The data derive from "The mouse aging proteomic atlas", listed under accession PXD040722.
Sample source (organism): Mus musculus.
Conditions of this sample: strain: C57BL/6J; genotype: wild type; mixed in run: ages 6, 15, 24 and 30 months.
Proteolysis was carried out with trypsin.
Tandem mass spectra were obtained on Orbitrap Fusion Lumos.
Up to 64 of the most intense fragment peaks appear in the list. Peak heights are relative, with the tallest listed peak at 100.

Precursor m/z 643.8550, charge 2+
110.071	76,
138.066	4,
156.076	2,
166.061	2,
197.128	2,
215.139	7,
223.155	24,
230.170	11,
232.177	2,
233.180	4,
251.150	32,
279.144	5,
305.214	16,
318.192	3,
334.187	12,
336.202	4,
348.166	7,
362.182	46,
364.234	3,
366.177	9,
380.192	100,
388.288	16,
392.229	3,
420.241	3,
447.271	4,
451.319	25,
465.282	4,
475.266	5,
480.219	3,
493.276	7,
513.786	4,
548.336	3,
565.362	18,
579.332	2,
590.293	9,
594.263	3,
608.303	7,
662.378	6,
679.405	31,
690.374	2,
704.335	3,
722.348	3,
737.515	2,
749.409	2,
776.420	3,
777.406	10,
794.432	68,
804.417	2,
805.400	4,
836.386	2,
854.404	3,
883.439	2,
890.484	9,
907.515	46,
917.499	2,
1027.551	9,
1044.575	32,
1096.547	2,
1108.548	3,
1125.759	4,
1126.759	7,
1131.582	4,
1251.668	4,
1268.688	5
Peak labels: 451.319 y(1)+; 565.362 y(2)+; 679.405 y(3)+; 794.432 y(4)+; 907.515 y(5)+; 1044.575 y(6)+; 579.332 y(7)++; 380.192 b(3)+; 493.276 b(4)+; 608.303 b(5)+; 722.348 b(6)+; 836.386 b(7)+; 548.336 y(2)-NH3+; 662.378 y(3)-NH3+; 776.420 y(4)-H2O+; 777.406 y(4)-NH3+; 890.484 y(5)-NH3+; 1027.551 y(6)-NH3+; 513.786 y(6)-H2O++; 362.182 b(3)-H2O+; 475.266 b(4)-H2O+; 590.293 b(5)-H2O+; 704.335 b(6)-H2O+; 215.139 a(2)+; 465.282 a(4)+; 223.155 int LH-CO; 251.150 int LH; 364.234 int LHL; 366.177 int HLD; 480.219 int HLDN; 110.071 immonium H; 305.214 tag ion
Top candidate: ELHLDNNK[+304.2071]
ID confidence: firm, 99%
Modifications: a TMTpro tag on K8
Molecular formula: C49[13C]7H92N14[15N]2O18
Theoretical neutral mass: 1285.6951 Da
Mass error: +0.3 ppm
Intensity explained: 82%
Bonds covered: 7 of 7
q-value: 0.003
Measured neutral mass: 1285.695 Da
Stretches of unproven order: none